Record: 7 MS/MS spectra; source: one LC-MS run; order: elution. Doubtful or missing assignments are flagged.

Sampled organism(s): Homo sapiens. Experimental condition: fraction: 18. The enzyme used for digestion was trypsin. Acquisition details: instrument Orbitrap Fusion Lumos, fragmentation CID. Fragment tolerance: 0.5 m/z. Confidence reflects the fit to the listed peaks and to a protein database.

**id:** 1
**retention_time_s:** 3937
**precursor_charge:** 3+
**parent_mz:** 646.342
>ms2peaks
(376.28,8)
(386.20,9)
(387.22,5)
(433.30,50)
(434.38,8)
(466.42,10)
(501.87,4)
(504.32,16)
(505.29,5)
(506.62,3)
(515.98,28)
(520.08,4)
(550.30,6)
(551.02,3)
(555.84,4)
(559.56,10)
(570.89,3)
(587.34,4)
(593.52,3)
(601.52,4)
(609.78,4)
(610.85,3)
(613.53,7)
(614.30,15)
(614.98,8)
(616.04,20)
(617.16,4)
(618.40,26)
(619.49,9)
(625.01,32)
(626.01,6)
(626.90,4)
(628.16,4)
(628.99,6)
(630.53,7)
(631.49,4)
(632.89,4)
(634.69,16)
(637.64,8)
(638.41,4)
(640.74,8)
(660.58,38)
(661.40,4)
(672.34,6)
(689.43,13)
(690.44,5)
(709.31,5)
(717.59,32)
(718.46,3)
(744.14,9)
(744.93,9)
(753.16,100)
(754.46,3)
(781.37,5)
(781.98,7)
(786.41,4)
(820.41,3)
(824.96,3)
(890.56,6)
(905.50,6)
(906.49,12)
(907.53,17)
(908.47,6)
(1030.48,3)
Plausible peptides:
1. [TMT6plex]-HYGPGW[Trp->Kynurenin]VSMANAGK[TMT6plex]	85%
PTMs: a TMT 6/10/11-plex tag on the N-terminus, oxidation to kynurenine on W6 and a TMT 6/10/11-plex tag on K14
Share of listed intensity explained: 67%
Bonds covered: 9 of 13
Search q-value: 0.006
Protein: Peptidyl-prolyl cis-trans isomerase B (PPIB, P23284)
Assignments:
ion	m/z
y1	376.28
y2	433.30
y3	504.32
y4	618.40
y5	689.43
y6	820.41
y7	907.53
b3	587.34
b6²⁺	466.42
b7	1030.48
b7²⁺	515.98
b8²⁺	559.56
b9²⁺	625.01
b10²⁺	660.58
b11²⁺	717.59
b12²⁺	753.16
b13²⁺	781.37
b9-H2O²⁺	616.04
b12-H2O²⁺	744.14
y2+i	434.38
y3+i	505.29
y4+i	619.49
y5+i	690.44
y7+i	908.47

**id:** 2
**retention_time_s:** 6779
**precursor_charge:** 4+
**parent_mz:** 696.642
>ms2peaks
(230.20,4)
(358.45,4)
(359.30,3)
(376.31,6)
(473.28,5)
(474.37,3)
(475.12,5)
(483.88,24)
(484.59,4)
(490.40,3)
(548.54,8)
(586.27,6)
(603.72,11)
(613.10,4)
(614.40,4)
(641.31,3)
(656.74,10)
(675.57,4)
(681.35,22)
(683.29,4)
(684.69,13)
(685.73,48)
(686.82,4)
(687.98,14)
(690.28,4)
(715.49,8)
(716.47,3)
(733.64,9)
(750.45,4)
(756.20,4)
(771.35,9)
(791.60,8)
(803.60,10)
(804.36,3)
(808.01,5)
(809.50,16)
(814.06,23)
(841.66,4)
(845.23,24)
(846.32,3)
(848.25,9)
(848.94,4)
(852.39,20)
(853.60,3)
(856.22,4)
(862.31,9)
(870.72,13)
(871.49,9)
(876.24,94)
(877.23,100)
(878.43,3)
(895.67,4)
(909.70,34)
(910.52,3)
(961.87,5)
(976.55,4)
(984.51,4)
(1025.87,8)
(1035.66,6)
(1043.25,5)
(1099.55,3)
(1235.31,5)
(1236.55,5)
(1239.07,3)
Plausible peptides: no peptide assigned

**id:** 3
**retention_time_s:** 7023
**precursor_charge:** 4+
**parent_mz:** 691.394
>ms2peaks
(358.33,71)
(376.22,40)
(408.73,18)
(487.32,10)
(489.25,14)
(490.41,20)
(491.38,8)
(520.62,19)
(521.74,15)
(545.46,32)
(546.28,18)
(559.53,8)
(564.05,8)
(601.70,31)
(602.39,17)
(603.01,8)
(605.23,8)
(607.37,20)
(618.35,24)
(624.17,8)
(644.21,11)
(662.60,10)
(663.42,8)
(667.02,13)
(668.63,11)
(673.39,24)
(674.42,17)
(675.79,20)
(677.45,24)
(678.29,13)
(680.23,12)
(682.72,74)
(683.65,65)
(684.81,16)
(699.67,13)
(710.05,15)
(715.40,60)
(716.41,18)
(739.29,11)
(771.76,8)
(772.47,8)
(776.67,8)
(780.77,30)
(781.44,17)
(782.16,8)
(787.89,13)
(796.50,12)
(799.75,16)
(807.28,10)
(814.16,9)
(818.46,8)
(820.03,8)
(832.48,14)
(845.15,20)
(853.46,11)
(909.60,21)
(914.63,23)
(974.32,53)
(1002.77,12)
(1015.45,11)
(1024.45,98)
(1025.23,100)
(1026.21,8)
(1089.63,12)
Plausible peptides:
1. [TMT6plex]-DQLIYNLLK[TMT6plex]EEQ[Deamidated]TPQNK[TMT6plex]	75%
2. [TMT6plex]-DQLIYN[Deamidated]LLK[TMT6plex]EEQTPQNK[TMT6plex]	15%
The fragments leave the site open.
Protein: L-lactate dehydrogenase A chain (LDHA, P00338)
Assignments, taking the likeliest candidate:
ion	m/z
y1	376.22
y2	490.41
y3	618.35
y4	715.40
y5²⁺	408.73
b7	1089.63
b7²⁺	545.46
b8²⁺	601.70
b10²⁺	845.15
b11²⁺	909.60
b12²⁺	974.32
b13²⁺	1024.45
y1-H2O or y4²⁺	358.33
b9²⁺ or y9²⁺	780.77
y2+i	491.38
y4+i	716.41

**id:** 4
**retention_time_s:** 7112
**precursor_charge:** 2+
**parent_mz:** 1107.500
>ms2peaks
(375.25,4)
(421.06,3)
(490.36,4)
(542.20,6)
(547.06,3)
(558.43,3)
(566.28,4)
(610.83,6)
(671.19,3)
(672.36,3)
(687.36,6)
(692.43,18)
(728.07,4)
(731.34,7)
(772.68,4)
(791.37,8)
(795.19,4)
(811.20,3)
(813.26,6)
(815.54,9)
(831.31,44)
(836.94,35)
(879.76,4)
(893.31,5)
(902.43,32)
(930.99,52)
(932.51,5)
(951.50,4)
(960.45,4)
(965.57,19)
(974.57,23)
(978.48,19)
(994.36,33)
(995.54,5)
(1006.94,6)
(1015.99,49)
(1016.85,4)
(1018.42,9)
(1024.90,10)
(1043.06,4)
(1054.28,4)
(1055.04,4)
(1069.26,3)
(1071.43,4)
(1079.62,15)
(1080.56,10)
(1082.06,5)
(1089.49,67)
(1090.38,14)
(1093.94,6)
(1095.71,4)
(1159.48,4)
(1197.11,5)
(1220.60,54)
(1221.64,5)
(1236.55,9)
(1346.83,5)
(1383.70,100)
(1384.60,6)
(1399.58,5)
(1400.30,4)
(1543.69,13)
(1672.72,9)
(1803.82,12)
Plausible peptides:
1. [TMT6plex]-VTQEQYELYC[Carbamidomethyl]EMGSTF	99%
PTMs: a TMT 6/10/11-plex tag on the N-terminus and carbamidomethylation on C10
Share of listed intensity explained: 53%
Bonds covered: 9 of 15
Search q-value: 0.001
Assignments:
ion	m/z
y5	542.20
y6	671.19
y7	831.31
y8	994.36
y10	1236.55
y11	1399.58
b3	558.43
b4	687.36
b5	815.54
b6	978.48
b8	1220.60
b9	1383.70
b10	1543.69
b11	1672.72
b12	1803.82
y7-H2O	813.26
b6-H2O	960.45
b7-H2O	1089.49
a7	1079.62
y8+i	995.54
b7-H2O+i	1090.38
b8+i	1221.64
b9+i	1384.60

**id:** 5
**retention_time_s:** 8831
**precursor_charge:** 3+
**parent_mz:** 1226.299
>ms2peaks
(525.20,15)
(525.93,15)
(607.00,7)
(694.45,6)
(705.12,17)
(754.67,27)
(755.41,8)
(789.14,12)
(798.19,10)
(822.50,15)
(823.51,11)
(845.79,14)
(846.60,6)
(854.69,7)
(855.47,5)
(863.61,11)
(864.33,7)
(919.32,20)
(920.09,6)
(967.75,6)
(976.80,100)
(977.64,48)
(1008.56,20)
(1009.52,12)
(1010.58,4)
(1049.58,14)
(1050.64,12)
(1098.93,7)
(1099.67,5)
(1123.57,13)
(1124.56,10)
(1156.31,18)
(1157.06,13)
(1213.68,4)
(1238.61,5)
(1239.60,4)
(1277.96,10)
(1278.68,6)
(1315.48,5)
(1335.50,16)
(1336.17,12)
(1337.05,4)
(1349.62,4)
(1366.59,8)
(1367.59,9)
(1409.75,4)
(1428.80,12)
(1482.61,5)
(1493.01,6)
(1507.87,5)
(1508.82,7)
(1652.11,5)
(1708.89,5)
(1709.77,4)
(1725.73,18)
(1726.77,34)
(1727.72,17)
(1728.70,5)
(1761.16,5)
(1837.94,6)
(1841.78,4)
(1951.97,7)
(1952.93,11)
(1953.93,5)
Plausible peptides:
1. [TMT6plex]-SFIK[TMT6plex]DYPVVSIEDPFDQDDWGAW[Trp->Kynurenin]QK[TMT6plex]	85%
PTMs: a TMT 6/10/11-plex tag on the N-terminus, a TMT 6/10/11-plex tag on K4, oxidation to kynurenine on W23 and a TMT 6/10/11-plex tag on K25
Share of listed intensity explained: 57%
Bonds covered: 13 of 24
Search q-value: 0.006
Protein: Alpha-enolase (ENO1, P06733)
Assignments:
ion	m/z
y3	694.45
y5	822.50
y6	1008.56
y7	1123.57
y8	1238.61
y9	1366.59
y12	1725.73
y12²⁺	863.61
b5	1049.58
b5²⁺	525.20
b6²⁺	607.00
b8²⁺	705.12
b9	1507.87
b9²⁺	754.67
b10²⁺	798.19
b12²⁺	919.32
b13²⁺	976.80
b16²⁺	1156.31
b18²⁺	1277.96
b19²⁺	1335.50
y9-NH3	1349.62
y14-NH3	1952.93
b10-H2O²⁺	789.14
y6+i	1009.52
b5+i	1050.64
y7+i	1124.56
y8+i	1239.60
y14-NH3+i	1953.93

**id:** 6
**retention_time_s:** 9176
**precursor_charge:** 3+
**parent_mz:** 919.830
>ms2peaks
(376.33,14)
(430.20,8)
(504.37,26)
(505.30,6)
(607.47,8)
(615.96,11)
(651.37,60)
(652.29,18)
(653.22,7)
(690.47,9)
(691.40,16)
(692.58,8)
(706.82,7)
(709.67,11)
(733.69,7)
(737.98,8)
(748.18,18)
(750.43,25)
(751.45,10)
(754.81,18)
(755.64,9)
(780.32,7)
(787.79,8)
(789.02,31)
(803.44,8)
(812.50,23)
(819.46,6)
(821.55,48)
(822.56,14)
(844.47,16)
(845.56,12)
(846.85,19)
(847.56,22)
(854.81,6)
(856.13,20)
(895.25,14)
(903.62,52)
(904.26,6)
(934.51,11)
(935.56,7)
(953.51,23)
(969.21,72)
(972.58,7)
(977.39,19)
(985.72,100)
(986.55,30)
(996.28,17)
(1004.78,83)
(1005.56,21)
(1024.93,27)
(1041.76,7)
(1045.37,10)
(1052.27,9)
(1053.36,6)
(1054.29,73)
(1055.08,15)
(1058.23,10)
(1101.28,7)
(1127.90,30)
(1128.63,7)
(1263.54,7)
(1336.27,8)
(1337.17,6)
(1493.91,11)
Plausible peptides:
1. [TMT6plex]-ISSPTETERC[Trioxidation]IESLIAVFQK[TMT6plex]	85%
PTMs: a TMT 6/10/11-plex tag on the N-terminus, trioxidation on C10 and a TMT 6/10/11-plex tag on K20
Share of listed intensity explained: 54%
Bonds covered: 12 of 19
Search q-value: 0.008
Protein: Protein S100-A11 (S100A11, P31949)
Assignments:
ion	m/z
y1	376.33
y2	504.37
y3	651.37
y4	750.43
y5	821.55
y6	934.51
b2	430.20
b6	844.47
b9²⁺	615.96
b10²⁺	691.40
b12²⁺	812.50
b13²⁺	856.13
b15²⁺	969.21
b16²⁺	1004.78
b17²⁺	1054.29
b18²⁺	1127.90
b14-H2O²⁺	903.62
b11²⁺ or y17³⁺	748.18
b12-H2O²⁺ or y5-H2O	803.44
y2+i	505.30
y3+i	652.29
y4+i	751.45
y5+i	822.56
y6+i	935.56

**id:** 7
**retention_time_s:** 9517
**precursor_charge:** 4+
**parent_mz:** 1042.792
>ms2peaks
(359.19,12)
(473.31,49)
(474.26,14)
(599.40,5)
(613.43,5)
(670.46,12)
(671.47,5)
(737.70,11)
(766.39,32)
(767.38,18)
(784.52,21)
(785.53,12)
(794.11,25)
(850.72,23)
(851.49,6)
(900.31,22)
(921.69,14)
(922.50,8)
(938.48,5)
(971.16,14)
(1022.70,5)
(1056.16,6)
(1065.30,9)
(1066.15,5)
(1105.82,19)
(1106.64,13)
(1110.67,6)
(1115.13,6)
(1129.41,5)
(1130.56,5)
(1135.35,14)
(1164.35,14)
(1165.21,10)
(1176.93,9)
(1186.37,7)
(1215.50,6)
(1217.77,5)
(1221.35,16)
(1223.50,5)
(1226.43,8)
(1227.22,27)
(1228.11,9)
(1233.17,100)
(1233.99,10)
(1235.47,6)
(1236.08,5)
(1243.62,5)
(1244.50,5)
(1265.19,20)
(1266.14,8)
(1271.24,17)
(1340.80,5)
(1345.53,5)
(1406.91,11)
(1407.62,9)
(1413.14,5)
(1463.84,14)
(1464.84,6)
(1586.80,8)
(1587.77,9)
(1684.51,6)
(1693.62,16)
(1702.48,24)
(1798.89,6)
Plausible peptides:
1. [TMT6plex]-TLILNPDNSFEILVDQSVVNSGNLLNDM[Oxidation]TPPVNPSR	90%
PTMs: a TMT 6/10/11-plex tag on the N-terminus and oxidation on M28
Share of listed intensity explained: 40%
Bonds covered: 15 of 35
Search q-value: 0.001
Protein: Calnexin (CANX, P27824)
Assignments:
ion	m/z
y3	359.19
y4	473.31
y7	766.39
y10	1129.41
y11	1243.62
y17²⁺	921.69
y18²⁺	971.16
b4	670.46
b5	784.52
b8	1110.67
b9²⁺	599.40
b12²⁺	794.11
b17²⁺	1065.30
b19²⁺	1164.35
b20²⁺	1221.35
b24²⁺	1406.91
b18-H2O²⁺	1105.82
y29²⁺ or b12	1586.80
y4+i	474.26
b4+i	671.47
y7+i	767.38
b5+i	785.53
y11+i	1244.50